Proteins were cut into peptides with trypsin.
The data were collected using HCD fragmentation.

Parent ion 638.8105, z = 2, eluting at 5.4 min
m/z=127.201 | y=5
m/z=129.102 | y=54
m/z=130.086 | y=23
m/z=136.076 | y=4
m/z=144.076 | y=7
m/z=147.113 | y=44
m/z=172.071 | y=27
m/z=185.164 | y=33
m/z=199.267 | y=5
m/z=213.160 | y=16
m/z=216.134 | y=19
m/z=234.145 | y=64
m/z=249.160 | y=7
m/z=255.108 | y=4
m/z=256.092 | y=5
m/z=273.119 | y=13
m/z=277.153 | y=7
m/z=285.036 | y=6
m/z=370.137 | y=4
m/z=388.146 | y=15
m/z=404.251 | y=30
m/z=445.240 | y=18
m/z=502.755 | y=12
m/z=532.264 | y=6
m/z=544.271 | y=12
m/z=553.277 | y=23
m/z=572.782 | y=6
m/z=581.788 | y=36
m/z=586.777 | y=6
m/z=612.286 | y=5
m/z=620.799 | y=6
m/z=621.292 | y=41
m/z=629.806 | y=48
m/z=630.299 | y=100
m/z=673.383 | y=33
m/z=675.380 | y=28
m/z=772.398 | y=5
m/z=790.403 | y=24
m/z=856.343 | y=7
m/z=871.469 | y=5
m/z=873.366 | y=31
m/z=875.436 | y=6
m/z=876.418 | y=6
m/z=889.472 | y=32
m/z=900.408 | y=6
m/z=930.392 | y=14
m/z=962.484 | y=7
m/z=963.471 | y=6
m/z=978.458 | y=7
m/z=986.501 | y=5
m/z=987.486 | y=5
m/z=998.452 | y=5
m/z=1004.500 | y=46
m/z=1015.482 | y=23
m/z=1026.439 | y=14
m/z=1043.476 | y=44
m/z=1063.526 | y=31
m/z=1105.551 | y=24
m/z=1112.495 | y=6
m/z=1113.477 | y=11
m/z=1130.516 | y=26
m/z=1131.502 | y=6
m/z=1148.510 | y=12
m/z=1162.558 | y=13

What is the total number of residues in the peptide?
Residue count: 12.

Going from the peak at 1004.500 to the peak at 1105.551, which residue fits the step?
It works out to 101.051, which fits threonine (T) (residue mass 101.048).

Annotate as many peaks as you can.
129.102 is y(1)-H2O, 130.086 is y(1)-NH3, 144.076 is a(2), 147.113 is y(1), 172.071 is b(2), 216.134 is y(2)-H2O, 234.145 is y(2), 255.108 is b(3)-H2O, 256.092 is b(3)-NH3, 273.119 is b(3), 370.137 is b(4)-H2O, 388.146 is b(4), 404.251 is y(4), 445.240 is y(8)++, 502.755 is y(9)++, 544.271 is y(10)-H2O++, 553.277 is y(10)++, 572.782 is y(11)-H2O++, 581.788 is y(11)++, 629.806 is p-H2O++, 630.299 is p-NH3++, 675.380 is y(6), 772.398 is y(7)-H2O, 790.403 is y(7), 856.343 is b(8)-NH3, 871.469 is y(8)-H2O, 873.366 is b(8), 889.472 is y(8), 930.392 is b(9), 986.501 is y(9)-H2O, 1004.500 is y(9), 1015.482 is a(10), 1026.439 is b(10)-NH3, 1043.476 is b(10), 1105.551 is y(10), 1112.495 is b(11)-H2O, 1113.477 is b(11)-NH3, 1130.516 is b(11), 1162.558 is y(11)

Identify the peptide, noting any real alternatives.
NGTDVDRDGLSK (confidence 99%)

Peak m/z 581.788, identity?
The peak at m/z 581.788 is the ion y(11)++, which here means the last 11 residues (GTDVDRDGLSK), charge 2+.